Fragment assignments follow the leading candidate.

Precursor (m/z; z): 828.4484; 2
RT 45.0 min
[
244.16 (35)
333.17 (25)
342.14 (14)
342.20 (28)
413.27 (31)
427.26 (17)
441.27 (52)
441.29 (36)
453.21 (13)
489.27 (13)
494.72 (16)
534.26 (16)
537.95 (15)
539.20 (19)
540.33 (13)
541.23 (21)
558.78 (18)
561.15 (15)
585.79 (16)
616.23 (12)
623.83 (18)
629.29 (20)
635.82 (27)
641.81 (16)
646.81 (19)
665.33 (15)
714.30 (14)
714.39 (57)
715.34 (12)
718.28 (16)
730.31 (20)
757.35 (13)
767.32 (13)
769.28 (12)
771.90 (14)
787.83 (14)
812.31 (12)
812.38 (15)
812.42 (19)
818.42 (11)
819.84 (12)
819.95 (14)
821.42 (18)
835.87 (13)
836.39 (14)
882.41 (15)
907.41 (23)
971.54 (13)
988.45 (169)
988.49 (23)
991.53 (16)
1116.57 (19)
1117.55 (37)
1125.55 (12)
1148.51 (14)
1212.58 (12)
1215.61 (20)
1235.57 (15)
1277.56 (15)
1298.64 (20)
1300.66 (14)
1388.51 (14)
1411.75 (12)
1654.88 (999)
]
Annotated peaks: 333.17 [y3] | 489.27 [y5] | 988.45 [y10] | 494.72 [y10 2+] | 1116.57 [y11] | 558.78 [y11 2+] | 1215.61 [y12] | 714.39 [y14 2+] | 771.90 [y15 2+] | 342.20 [b3] | 441.27 [b4] | 540.33 [b5] | 715.34 [y7-H2O] | 413.27 [a4]
Candidate: IDLVVKPGTDEGVEGK (99%)
Modifications: none
Molecular formula: C72H122N18O26
Calculated monoisotopic mass: 1654.8778 Da
Precursor mass error: +2.7 ppm
Cleavages seen: 8 of 15
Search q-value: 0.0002
Residues whose order the peaks leave open: P7-E11, G12-V13, E14-K16

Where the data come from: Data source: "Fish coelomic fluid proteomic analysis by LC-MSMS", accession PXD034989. The digestion used trypsin. For these measurements the instrument was timsTOF Pro.